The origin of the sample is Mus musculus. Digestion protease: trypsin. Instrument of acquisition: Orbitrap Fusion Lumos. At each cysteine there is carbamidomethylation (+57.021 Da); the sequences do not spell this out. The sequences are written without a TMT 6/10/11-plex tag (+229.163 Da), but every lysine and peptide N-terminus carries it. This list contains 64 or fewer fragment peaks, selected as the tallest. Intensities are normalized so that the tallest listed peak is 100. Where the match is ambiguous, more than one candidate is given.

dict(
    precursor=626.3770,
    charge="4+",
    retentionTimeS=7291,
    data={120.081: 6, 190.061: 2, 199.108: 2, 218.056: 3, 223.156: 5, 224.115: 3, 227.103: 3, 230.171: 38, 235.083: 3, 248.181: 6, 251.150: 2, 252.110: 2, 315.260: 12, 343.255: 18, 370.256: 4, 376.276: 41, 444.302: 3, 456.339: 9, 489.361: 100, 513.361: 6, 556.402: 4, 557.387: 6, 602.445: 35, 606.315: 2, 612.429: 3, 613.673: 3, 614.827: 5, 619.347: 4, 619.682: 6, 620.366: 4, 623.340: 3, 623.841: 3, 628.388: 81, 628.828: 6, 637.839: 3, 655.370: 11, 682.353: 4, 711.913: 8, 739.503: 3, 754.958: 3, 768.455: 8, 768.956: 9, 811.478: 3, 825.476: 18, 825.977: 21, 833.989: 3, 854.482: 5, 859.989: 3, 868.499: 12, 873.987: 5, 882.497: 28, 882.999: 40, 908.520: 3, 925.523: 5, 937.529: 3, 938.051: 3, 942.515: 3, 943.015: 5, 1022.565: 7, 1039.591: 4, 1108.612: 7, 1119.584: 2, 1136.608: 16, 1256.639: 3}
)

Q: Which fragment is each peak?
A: 376.276 y1+ +K | 489.361 y2+ +L | 602.445 y3+ +I | 739.503 y4+ +H | 370.256 y4++ | 938.051 y14++ | 343.255 b1+ +I | 456.339 b2+ +L | 513.361 b3+ +G | 628.388 b4+ +D | 854.482 b6+ +PE | 925.523 b7+ +A | 655.370 b10++ +LRD | 711.913 b11++ +L | 768.455 b12++ +L | 825.476 b13++ +N | 882.497 b14++ +N | 873.987 b14-NH3++ | 942.515 b15-NH3++ | 315.260 a1+ | 199.108 int PE-CO | 223.156 int HI-CO | 224.115 int NH-CO | 227.103 int PE | 251.150 int HI | 252.110 int NH | 682.353 int PEALRD | 230.171 intact tag | 768.956 b12++ isotope | 825.977 b13++ isotope | 882.999 b14++ isotope | 943.015 b15-NH3++ isotope

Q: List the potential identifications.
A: ILGDPEALRDLLNNHILK [99%]

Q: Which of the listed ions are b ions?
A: b1, b2, b3, b4, b6, b7, b10, b11, b12, b13 and b14.

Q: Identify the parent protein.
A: Transforming growth factor-beta-induced protein ig-h3 (Tgfbi, P82198), residues 296 to 313.

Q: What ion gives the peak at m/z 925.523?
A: m/z 925.523 = b7+; the first 7 residues (ILGDPEA), charge 1+.

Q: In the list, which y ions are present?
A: y1, y2, y3, y4 and y14.